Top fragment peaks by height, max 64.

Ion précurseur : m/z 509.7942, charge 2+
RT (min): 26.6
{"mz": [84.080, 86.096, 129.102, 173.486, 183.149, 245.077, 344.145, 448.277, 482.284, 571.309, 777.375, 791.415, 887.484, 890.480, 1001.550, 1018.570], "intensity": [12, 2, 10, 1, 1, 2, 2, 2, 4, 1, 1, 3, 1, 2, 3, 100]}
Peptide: KVDEVKSTI
Certainty: 0.90
Molecular formula: C44H79N11O16
Calculated monoisotopic mass: 1017.5706 Da
Intensity explained: 15%
Backbone bonds with an ion: 4 of 8
Protein's organism: Homo sapiens
Observed mass: 1017.574 Da
Order not shown by the fragments: D3-V5, K6-T8
Labelled peaks: 84.080 imm K-NH3, 86.096 imm L/I, 448.277 y4, 571.309 b5, 791.415 y7, 887.484 b8, 890.480 y8

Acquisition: This one is from Homo sapiens. Sample conditions: run type: fraction series; strain: SK-N-MC expressing HLA-A*02:01; material: cells; health: Ewing sarcoma; treatment: untreated; extract: HLA class I peptides (bb7.2 immunoprecipitation); fraction: 1. Sample preparation did not include digestion with a protease. Source instrument: Orbitrap Fusion.